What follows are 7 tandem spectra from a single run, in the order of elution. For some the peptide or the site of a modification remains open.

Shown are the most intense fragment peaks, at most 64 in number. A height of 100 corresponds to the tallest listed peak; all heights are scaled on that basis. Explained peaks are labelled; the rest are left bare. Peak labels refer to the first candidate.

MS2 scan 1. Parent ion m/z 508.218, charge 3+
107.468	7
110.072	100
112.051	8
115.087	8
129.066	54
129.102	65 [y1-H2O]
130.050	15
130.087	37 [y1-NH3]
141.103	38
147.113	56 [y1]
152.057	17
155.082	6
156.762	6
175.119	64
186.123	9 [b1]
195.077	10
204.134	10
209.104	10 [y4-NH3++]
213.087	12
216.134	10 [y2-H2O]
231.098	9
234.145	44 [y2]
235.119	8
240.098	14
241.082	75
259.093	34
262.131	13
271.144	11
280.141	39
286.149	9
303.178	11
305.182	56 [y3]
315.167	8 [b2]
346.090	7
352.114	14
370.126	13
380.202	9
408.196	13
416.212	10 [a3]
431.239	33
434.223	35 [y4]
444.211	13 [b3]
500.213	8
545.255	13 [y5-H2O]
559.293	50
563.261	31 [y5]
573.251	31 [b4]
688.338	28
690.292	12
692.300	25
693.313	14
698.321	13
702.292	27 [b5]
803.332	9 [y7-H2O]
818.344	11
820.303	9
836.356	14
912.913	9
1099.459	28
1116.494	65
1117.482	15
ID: (cam)-KEEEEEEEEASK (confidence 0.65) or K(cam)EEEEEEEEASK (confidence 0.05)
The doubt is over which residue is modified.
Precursor neutral mass: 1521.632 Da

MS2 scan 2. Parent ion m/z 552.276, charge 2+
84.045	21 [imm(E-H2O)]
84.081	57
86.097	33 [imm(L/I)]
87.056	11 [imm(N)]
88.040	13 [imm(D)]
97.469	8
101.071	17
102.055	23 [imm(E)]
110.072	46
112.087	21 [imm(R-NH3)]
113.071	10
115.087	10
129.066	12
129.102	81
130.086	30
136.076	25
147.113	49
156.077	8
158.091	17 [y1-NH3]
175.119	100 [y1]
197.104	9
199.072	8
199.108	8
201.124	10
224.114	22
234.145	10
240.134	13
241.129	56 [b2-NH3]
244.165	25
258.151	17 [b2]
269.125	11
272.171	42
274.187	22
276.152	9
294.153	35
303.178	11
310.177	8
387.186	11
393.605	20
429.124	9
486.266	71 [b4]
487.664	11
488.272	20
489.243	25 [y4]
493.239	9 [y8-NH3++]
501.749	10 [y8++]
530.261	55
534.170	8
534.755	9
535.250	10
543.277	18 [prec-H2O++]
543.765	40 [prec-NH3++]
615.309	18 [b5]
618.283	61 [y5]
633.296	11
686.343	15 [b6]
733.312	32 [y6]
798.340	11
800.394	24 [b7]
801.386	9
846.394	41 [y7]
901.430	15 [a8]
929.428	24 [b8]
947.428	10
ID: TRIDEANQ(deam)R (confidence 0.98)
PTMs: deamidation on Q8
Molecular formula: C43H74N16O18
Theoretical neutral mass: 1102.5367 Da
Matched intensity: 47%
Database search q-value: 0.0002
Protein: Synaptosomal-associated protein 25 (Snap25, P60879)
Residues: 190-198
Precursor neutral mass: 1102.537 Da
Residues the ladder does not order: none

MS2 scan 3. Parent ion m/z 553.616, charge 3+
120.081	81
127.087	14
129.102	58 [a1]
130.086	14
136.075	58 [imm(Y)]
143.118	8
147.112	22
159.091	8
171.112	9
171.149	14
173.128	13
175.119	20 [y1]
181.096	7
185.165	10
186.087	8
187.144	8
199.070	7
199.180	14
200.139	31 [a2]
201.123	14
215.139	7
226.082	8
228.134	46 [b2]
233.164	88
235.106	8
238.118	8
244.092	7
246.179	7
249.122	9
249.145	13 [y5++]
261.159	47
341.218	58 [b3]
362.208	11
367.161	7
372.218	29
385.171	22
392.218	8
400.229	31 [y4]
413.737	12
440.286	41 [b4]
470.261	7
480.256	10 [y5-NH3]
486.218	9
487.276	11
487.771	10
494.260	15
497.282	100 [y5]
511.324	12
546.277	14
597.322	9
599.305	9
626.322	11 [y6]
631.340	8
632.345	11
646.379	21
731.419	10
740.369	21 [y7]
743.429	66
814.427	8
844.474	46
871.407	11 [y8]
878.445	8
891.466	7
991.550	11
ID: (cam)-VALVYGQMNEPPGAR (confidence 0.75)
Precursor neutral mass: 1657.826 Da

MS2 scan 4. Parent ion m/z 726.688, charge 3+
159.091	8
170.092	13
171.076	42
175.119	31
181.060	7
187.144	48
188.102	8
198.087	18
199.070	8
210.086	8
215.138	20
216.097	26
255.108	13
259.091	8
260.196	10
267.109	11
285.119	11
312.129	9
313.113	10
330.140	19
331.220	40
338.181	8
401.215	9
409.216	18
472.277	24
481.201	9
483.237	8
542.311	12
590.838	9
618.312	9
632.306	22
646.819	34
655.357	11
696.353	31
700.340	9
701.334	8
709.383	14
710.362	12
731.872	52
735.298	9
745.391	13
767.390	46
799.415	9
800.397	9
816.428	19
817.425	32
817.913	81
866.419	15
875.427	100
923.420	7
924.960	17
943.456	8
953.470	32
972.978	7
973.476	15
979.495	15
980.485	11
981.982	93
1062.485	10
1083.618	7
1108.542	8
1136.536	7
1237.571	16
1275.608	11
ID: no peptide assigned
Precursor neutral mass: 2177.042 Da

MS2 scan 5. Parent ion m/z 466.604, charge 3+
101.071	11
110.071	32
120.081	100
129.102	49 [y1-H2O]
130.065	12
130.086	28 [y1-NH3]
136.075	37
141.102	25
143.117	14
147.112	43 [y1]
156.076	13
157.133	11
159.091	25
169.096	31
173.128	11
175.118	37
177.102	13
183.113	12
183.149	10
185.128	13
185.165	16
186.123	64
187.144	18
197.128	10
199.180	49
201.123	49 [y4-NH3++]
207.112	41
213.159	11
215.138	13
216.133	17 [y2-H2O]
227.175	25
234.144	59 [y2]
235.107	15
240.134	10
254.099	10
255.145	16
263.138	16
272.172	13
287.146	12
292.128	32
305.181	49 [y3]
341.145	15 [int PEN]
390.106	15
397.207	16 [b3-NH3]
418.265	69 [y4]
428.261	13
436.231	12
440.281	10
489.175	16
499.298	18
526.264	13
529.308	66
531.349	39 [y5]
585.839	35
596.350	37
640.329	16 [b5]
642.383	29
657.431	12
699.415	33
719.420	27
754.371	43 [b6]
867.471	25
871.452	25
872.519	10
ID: (cam)-DLKPENLLLASK (confidence 0.45) or DLK(cam)PENLLLASK (confidence 0.25)
The doubt is over which residue is modified.
Precursor neutral mass: 1396.790 Da

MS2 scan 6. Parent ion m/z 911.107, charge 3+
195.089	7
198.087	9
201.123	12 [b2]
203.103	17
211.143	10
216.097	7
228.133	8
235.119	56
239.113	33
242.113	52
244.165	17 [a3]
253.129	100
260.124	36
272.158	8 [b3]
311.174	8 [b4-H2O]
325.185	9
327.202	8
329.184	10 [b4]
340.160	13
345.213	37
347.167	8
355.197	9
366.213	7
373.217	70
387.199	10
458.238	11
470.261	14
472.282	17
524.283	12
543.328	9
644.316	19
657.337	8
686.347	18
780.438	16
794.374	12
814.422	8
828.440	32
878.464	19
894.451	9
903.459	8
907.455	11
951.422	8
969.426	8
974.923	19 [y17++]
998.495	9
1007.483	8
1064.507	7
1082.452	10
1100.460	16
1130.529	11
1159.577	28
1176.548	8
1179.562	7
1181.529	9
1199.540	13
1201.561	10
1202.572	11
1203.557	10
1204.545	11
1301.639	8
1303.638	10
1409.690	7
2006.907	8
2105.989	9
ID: TVAGIIVEPIQSEGGDNH(cam)ASDDFFR (confidence 0.30)
Precursor neutral mass: 2730.299 Da

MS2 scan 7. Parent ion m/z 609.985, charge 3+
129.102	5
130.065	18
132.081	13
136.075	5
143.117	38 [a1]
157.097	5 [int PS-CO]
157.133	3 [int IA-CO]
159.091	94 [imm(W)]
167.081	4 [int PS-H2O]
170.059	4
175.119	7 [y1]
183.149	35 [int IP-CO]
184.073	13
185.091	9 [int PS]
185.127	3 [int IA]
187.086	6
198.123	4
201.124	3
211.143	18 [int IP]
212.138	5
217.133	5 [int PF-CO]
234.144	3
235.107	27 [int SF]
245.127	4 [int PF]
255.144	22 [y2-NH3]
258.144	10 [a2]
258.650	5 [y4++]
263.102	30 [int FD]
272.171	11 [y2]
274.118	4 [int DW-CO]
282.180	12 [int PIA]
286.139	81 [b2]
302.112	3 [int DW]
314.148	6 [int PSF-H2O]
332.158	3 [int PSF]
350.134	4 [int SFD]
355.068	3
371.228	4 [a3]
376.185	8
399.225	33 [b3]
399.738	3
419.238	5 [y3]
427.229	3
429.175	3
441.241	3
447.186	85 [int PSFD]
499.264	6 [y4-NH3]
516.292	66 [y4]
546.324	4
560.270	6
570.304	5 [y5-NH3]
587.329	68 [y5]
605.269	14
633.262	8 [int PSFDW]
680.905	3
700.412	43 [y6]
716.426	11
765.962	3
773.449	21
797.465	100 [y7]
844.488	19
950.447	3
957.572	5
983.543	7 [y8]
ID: (cam)-IDIPSFDWPIAPFPR (confidence 0.70)
Precursor neutral mass: 1826.933 Da

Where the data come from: Organism: Mus musculus. Experimental condition: genotype: wild type. Proteolytic enzyme: trypsin. Peptides were fragmented with HCD and the spectra were recorded on Q Exactive Plus.